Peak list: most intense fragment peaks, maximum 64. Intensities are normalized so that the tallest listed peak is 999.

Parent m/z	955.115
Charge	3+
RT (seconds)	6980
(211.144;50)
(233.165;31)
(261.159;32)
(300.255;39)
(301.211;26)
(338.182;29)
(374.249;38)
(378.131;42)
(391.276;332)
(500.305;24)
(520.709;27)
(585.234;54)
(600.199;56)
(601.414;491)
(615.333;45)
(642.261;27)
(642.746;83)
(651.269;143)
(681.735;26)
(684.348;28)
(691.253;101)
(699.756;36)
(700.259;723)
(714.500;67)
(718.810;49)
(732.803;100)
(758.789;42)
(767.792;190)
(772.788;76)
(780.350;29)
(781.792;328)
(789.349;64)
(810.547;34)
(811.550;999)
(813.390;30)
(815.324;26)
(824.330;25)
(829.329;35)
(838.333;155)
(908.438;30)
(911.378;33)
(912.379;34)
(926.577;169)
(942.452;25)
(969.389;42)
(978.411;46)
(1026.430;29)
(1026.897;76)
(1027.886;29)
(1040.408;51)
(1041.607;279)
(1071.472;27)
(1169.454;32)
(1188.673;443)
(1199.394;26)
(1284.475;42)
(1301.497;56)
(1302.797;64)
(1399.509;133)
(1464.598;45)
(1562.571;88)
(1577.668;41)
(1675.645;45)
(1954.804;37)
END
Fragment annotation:
391.28 y3
601.41 y5
301.21 y5^2
714.50 y6
811.55 y7
926.58 y8
1041.61 y9
1188.67 y10
338.18 b3
500.31 b4
615.33 b5
911.38 b7
1040.41 b8
520.71 b8^2
1169.45 b9
585.23 b9^2
1284.48 b10
642.75 b10^2
1399.51 b11
700.26 b11^2
1562.57 b12
781.79 b12^2
1675.65 b13
838.33 b13^2
969.39 b15^2
1026.90 b16^2
374.25 y3-NH3
684.35 b6-H3PO4
813.39 b7-H3PO4
942.45 b8-H3PO4
1071.47 b9-H3PO4
651.27 b11-H3PO4^2
691.25 b11-H2O^2
1464.60 b12-H3PO4
732.80 b12-H3PO4^2
772.79 b12-H2O^2
1577.67 b13-H3PO4
789.35 b13-H3PO4^2
829.33 b13-H2O^2
1954.80 b16-H3PO4
1026.43 b17-H3PO4^2
211.14 int PL
233.17 int LF-CO
261.16 int LF
378.13 int FDD
912.38 b7+i
Putative IDs:
#1 TVHR(+6.02)DS(+79.97)EEEDDYLFDDPLPIPLR(+6.02), 99%
Calculated mass: 2862.3152 Da | Protein: Protein artemis (DCLRE1C, Q96SD1) | Taxon: Homo sapiens

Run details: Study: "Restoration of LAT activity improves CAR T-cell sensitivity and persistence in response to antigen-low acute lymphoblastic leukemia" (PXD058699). Derived from Homo sapiens. The sample: strain: Jurkat (CD22BBz CAR clone) co-incubated with NALM6; material: cells; time: 15 min co-incubation; extract: phosphopeptides (TiO2 and Fe-NTA enrichment); fraction: high pH fraction 5. Protein digestion was performed with trypsin. Fragment spectra were generated by HCD and measured on Q Exactive HF-X.